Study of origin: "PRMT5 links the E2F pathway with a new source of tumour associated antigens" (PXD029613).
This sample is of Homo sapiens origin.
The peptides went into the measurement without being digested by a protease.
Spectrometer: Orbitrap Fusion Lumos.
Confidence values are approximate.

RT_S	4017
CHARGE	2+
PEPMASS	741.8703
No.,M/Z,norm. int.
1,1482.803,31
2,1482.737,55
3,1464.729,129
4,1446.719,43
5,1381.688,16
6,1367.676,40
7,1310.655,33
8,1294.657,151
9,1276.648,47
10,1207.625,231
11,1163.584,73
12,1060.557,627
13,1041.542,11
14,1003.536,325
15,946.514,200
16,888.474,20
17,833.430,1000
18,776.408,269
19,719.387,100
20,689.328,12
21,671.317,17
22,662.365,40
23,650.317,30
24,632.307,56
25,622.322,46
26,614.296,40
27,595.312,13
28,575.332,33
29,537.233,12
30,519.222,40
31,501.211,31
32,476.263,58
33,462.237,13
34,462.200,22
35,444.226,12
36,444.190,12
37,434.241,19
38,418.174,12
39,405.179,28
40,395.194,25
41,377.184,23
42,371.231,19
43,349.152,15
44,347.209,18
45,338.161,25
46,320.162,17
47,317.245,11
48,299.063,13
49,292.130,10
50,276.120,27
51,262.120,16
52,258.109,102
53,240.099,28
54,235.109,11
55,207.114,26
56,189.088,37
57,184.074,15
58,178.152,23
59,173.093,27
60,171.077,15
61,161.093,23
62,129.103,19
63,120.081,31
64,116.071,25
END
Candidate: TSSFGGLGGGSVRFGP
Conf.: almost certain
Runners-up: none close
Precursor error: -0.2 ppm
Explained intensity: 87%
Backbone bonds with an ion: 15 of 15
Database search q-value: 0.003
Protein match: Keratin, type I cytoskeletal 19 (KRT19, P08727)
Organism: Homo sapiens
Annotation:
- y9, 833.430
- y12, 1060.557
- y11, 1003.536
- y8, 776.408
- y13, 1207.625
- y10, 946.514
- y14, 1294.657
- b3-H2O, 258.109
- y7, 719.387
- b13, 1163.584
- y4, 476.263
- b7-H2O, 632.307
- parent, 1482.737
- y14-H2O, 1276.648
- a7, 622.322
- y6, 662.365
- b6-H2O, 519.222
- b15, 1367.676
- b2, 189.088
- b14, 1310.655
- y5, 575.332
- Imm-F, 120.081
- b7, 650.317
- b4-H2O, 405.179
- b3, 276.120
- y2, 173.093
- internal SF-CO, 207.114
- y1, 116.071
- a2, 161.093
- b5-H2O, 462.200
- y3, 320.162
- y15, 1381.688
- internal FGG, 262.120
- b2-H2O, 171.077
- internal SFGG, 349.152
- y13-H2O++, 595.312
- b6, 537.233
- b8-H2O, 689.328
- internal SF, 235.109
- internal SFG, 292.130